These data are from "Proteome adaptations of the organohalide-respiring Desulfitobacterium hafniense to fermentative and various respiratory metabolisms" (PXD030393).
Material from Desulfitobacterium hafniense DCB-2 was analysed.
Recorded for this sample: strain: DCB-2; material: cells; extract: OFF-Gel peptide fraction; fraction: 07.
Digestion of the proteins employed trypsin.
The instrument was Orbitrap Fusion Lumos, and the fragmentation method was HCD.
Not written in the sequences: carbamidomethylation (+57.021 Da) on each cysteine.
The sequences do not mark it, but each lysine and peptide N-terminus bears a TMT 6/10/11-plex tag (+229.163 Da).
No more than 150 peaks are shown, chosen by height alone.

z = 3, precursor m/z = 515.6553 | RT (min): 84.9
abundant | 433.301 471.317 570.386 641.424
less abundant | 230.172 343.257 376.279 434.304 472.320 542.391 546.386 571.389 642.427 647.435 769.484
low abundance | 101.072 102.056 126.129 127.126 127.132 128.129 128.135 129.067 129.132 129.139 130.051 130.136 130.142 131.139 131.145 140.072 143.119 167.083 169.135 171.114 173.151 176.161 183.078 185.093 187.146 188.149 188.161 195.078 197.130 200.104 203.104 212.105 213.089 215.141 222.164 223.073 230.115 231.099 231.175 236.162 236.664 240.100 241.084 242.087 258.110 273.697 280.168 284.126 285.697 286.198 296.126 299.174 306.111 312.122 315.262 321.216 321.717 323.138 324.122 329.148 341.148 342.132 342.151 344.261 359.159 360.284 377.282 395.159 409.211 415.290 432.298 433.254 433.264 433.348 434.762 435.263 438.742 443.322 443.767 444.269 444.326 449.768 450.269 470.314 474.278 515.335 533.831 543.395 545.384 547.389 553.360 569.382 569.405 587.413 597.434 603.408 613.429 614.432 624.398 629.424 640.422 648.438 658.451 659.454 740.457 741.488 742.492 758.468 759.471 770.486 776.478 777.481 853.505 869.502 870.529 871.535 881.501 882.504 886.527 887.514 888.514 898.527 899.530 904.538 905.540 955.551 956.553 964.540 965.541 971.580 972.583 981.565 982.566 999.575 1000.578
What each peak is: 433.301 [y2]; 471.317 [b2]; 570.386 [b3]; 641.424 [b4]; 546.386 [y3]; 769.484 [b5]; 434.304 [y2 isotope]; 647.435 [y4]; 571.389 [b3 isotope]; 642.427 [b4 isotope]; 230.172 [intact tag]; 542.391 [a3]; 343.257 [b1]; 376.279 [y1]; 472.320 [b2 isotope]; 770.486 [b5 isotope]; 898.527 [b6]; 547.389 [y3 isotope]; 130.142 [tag reporter]; 187.146 [TL-CO internal]; 129.139 [tag reporter]; 129.132 [tag reporter]; 130.136 [tag reporter]; 131.139 [tag reporter]; 776.478 [y5]; 131.145 [tag reporter]; 981.565 [b7-H2O]; 127.126 [tag reporter]; 127.132 [tag reporter]; 648.438 [y4 isotope]; 128.129 [tag reporter]; 126.129 [tag reporter]; 899.530 [b6 isotope]; 128.135 [tag reporter]; 101.072 [immonium Q]; 982.566 [b7-H2O isotope]; 200.104 [AQ internal]; 213.089 [ET-H2O internal]; 258.110 [QE internal]; 758.468 [y5-H2O]; 741.488 [a5]; 613.429 [a4]; 102.056 [immonium E]; 315.262 [a1]; 443.322 [a2]; 341.148 [QET-H2O internal]; 777.481 [y5 isotope]; 543.395 [a3 isotope]; 999.575 [b7]; 240.100 [QE-H2O internal]; 1000.578 [b7 isotope]; 870.529 [a6]; 742.492 [a5 isotope]; 759.471 [y5-H2O isotope]; 377.282 [y1 isotope]; 344.261 [b1 isotope]; 887.514 [y6-NH3]; 614.432 [a4 isotope]; 230.115 [QE-CO internal]; 881.501 [b6-NH3]; 273.697 [y3 2+]; 871.535 [a6 isotope]; 215.141 [TL internal]; 553.360 [b3-NH3]; 904.538 [y6]; 171.114 [VA internal]; 231.099 [ET internal]; 329.148 [AQE internal]; 231.175 [intact tag isotope]; 629.424 [y4-H2O]; 443.767 [y6-H2O 2+]; 882.504 [b6-NH3 isotope]; 203.104 [ET-CO internal]; 359.159 [QET internal]; 886.527 [y6-H2O]; 188.149 [TL-CO internal isotope]; 888.514 [y6-NH3 isotope]; 143.119 [VA-CO internal]; 624.398 [b4-NH3]; 415.290 [y2-H2O]; 299.174 [QVA internal]; 197.130 [TL-H2O internal]; 971.580 [a7]; 905.540 [y6 isotope]; 444.269 [y6-H2O 2+ isotope]; 444.326 [a2 isotope]; 972.583 [a7 isotope]; 342.151 [QET-H2O internal isotope]
Proposed peptides:
1. LQVAQETLGK (0.99)
Modified residues: only the fixed ones
Chemical formula: C63[13C]8H123N15[15N]2O20
Precursor error: +6.6 ppm
Intensity explained: 89%
Bond coverage: 9 of 9
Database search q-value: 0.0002
Protein: Dak phosphatase (Dhaf_3837, B8FS65)
Location: 496-505
Protein's organism: Desulfitobacterium hafniense